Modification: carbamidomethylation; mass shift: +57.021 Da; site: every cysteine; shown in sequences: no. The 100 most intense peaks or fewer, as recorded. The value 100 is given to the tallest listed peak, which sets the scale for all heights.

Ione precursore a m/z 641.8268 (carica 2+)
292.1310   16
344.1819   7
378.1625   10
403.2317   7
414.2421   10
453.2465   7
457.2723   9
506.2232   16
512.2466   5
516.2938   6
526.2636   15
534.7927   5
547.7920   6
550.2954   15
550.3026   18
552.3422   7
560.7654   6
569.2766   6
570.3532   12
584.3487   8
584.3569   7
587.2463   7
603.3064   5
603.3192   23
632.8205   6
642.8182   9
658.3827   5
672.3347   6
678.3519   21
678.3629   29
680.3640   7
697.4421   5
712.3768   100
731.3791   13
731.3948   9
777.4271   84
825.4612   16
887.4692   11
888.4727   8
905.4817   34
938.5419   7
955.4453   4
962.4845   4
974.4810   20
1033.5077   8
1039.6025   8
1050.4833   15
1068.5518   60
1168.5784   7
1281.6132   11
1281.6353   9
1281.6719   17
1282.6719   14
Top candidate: DVYQVQFVER
Probability correct: 99%
Other possibilities: -
Mods: none | Elemental formula: C58H87N15O18 | Calculated mass: 1281.6354 Da | Cleavages seen: 6 of 9 | Neutral mass: 1281.639 Da | Order taken from the database: D1-V2, V8-R10
Interpreted peaks: b3 (378.1625), y3 (403.2317), y7++ (453.2465), b4 (506.2232), y8-NH3++ (526.2636), y4 (550.2954), precursor-H2O++ (632.8205), y5 (678.3519), y6 (777.4271), y7-H2O (887.4692), y7-H2O M+1 (888.4727), y7 (905.4817), y8 (1068.5518)
Probable second peptide in the scan: LETLLPNATPGR, 2+, precursor 641.36. Ions: b3 (344.1819), y7 (712.3768), y8 (825.4612), y9 (938.5419)

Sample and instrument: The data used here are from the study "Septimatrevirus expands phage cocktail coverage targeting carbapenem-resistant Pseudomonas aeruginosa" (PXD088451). Proteins were proteolysed with trypsin. The experiment used timsTOF HT as its mass spectrometer.